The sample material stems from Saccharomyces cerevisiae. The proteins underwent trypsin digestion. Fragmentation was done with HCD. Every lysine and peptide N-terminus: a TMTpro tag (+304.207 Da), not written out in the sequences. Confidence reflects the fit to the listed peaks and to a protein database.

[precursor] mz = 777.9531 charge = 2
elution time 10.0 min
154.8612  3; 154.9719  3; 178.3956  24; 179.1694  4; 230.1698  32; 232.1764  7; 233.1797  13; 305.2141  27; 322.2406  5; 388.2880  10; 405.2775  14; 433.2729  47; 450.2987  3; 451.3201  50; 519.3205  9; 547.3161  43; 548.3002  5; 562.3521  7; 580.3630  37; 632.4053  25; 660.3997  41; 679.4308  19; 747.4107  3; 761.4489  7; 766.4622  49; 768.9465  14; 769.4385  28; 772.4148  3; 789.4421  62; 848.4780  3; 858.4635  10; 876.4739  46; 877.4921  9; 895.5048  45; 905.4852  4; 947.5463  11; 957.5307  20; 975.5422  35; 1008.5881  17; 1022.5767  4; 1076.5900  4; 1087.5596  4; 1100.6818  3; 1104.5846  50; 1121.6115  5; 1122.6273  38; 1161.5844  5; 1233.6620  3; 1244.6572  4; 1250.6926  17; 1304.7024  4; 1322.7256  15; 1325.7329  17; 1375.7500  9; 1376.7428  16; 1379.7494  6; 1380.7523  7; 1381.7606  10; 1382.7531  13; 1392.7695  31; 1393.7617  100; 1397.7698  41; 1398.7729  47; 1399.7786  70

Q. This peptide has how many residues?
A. It has 8 residues.

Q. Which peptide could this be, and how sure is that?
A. QNIESVEK (secure, 99%)

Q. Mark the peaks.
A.
mz,ion
305.2141,tag ion
405.2775,a1
433.2729,b1
451.3201,y1
519.3205,a2
547.3161,b2
562.3521,y2-H2O
580.3630,y2
632.4053,a3
660.3997,b3
679.4308,y3
761.4489,a4
766.4622,y4
768.9465,p-H2O++
769.4385,p-NH3++
772.4148,b4-NH3
789.4421,b4
848.4780,a5
858.4635,b5-H2O
876.4739,b5
877.4921,y5-H2O
895.5048,y5
947.5463,a6
957.5307,b6-H2O
975.5422,b6
1008.5881,y6
1076.5900,a7
1087.5596,b7-NH3
1104.5846,b7
1122.6273,y7

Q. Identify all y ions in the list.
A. y1, y2, y3, y4, y5, y6 and y7.

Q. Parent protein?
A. Nuclear segregation protein BFR1 (BFR1, P38934), residues 426 to 433.

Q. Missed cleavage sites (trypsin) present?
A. There are none.

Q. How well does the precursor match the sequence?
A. The calculated m/z equals 777.9528; accordingly, the error equals +0.4 ppm.